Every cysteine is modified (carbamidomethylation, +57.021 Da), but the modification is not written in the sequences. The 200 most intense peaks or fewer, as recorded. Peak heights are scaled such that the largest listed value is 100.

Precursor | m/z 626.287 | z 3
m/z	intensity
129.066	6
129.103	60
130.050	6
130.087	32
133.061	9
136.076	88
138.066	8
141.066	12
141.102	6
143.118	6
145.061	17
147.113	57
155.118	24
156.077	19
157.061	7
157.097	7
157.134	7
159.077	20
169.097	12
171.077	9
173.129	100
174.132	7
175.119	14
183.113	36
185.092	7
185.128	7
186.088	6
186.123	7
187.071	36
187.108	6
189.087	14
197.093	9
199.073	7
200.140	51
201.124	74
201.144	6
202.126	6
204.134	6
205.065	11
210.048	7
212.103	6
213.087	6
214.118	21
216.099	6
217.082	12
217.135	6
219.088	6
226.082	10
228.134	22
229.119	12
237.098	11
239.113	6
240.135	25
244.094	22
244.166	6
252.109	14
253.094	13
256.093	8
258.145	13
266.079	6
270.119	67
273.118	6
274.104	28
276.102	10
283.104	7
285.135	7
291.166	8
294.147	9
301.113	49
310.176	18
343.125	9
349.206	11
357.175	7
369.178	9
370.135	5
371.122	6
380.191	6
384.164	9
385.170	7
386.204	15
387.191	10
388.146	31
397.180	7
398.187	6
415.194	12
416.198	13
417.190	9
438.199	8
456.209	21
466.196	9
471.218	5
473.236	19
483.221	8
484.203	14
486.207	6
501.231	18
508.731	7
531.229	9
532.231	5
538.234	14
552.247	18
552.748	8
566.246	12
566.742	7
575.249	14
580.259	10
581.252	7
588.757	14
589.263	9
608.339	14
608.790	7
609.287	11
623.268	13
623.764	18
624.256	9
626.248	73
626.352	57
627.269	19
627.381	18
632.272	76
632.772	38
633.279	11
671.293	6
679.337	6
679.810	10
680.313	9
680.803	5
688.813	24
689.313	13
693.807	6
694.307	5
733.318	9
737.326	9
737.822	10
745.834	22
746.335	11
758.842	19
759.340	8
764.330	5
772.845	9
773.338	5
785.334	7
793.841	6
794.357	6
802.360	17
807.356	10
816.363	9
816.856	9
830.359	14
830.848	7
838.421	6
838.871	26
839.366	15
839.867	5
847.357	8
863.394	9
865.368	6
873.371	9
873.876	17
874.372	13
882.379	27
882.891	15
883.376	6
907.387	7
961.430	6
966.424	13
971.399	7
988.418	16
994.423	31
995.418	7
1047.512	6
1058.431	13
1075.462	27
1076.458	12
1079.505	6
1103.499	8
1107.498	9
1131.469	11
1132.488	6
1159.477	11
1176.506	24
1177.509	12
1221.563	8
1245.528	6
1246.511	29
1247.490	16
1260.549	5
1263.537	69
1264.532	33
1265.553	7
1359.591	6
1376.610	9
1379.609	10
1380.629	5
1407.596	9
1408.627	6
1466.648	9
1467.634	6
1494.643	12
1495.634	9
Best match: LSGENISTSGERDNFHN
Estimated probability: 99%
PTMs: none; Formula: C76H117N25O31; Calculated monoisotopic mass: 1875.8347 Da; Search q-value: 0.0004; Source protein: Calponin-homology (CH) domain-containing protein (cpn-3, O01542); Location: 37-53; Species: Caenorhabditis elegans; Peptide ends: one end was not made by the enzyme
Fragment ions:
133.061  y1+
145.061  int SG
159.077  int GE-CO
171.077  int ST-H2O
173.129  a2+
174.132  a2+ isotope
183.113  b2-H2O+
187.071  int GE
189.087  int ST
200.140  int NI-CO
201.124  b2+
201.144  int NI-CO isotope
202.126  b2+ isotope
216.099  int EN-CO
226.082  int EN-H2O
228.134  int NI
240.135  b3-H2O+
244.094  int EN
252.109  y2-H2O+
253.094  y2-NH3+
256.093  int SGE-H2O
258.145  b3+
270.119  y2+
274.104  int SGE
283.104  int GEN-H2O
285.135  int FH
301.113  int GEN
357.175  int ENI
369.178  b4-H2O+
387.191  b4+
388.146  int SGEN
417.190  y3+
473.236  a5+
483.221  b5-H2O+
484.203  b5-NH3+
486.207  y8-NH3++
501.231  b5+
531.229  y4+
532.231  y4+ isotope
538.234  y9++
588.757  y10++
589.263  y10++ isotope
623.268  y11-H2O++
623.764  y11-NH3++
632.272  y11++
632.772  y11++ isotope
633.279  y11++ 2nd isotope
679.810  y12-H2O++
680.313  y12-H2O++ isotope
688.813  y12++
689.313  y12++ isotope
737.326  y13-NH3++
737.822  y13-NH3++ isotope
745.834  y13++
746.335  y13++ isotope
785.334  y6-NH3+
802.360  y6+
830.359  y15-NH3++
838.871  y15++
839.366  y15++ isotope
839.867  y15++ 2nd isotope
873.371  y16-H2O++
873.876  y16-NH3++
874.372  y16-NH3++ isotope
882.379  y16++
971.399  y8-NH3+
988.418  y8+
1058.431  y9-NH3+
1075.462  y9+
1076.458  y9+ isotope
1159.477  y10-NH3+
1176.506  y10+
1177.509  y10+ isotope
1245.528  y11-H2O+
1246.511  y11-NH3+
1263.537  y11+
1264.532  y11+ isotope
1359.591  y12-NH3+
1376.610  y12+

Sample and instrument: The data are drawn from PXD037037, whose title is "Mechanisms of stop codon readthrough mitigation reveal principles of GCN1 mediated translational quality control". The study covers Caenorhabditis elegans and Homo sapiens. Protein cleavage by trypsin. Instrument = Q Exactive HF; fragmentation = HCD.